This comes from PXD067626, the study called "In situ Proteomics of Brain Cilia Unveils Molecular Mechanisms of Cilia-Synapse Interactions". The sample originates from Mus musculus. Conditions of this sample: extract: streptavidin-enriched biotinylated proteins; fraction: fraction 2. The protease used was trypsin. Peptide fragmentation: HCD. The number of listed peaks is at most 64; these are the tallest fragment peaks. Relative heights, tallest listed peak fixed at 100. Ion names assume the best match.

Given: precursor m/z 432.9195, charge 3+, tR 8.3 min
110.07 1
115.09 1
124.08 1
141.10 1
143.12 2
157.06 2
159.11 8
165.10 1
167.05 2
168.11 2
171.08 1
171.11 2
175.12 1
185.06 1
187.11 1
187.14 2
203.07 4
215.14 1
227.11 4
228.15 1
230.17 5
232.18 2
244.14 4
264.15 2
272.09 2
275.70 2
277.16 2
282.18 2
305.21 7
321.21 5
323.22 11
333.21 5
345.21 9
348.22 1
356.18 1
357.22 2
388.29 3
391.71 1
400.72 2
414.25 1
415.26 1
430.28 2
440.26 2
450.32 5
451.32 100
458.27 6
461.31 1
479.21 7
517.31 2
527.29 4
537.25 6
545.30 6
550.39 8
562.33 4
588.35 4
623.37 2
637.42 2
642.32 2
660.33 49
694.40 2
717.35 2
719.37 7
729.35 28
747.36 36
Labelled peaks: 159.11 -> internal SV-CO; 185.06 -> internal SD-H2O; 187.11 -> internal SV; 187.14 -> internal LT-CO; 203.07 -> internal SD; 215.14 -> internal LT; 227.11 -> b2-NH3; 244.14 -> b2; 264.15 -> b5-H2O²⁺; 275.70 -> y2²⁺; 305.21 -> tag ion; 357.22 -> b3; 430.28 -> a4; 440.26 -> b4-H2O; 451.32 -> y1; 458.27 -> b4; 517.31 -> a5; 527.29 -> b5-H2O; 545.30 -> b5; 550.39 -> y2; 637.42 -> y3; 642.32 -> b6-H2O; 660.33 -> b6; 719.37 -> a7; 729.35 -> b7-H2O; 747.36 -> b7
Peptide: SRLTSDSVK[TMTpro], almost certain
Modifications: a TMTpro tag on K9 | Elemental formula: C48[13C]7H98N14[15N]2O19 | Theoretical neutral mass: 1295.7370 Da | Mass error: -0.2 ppm | Explained intensity: 74% | Bond coverage: 7 of 8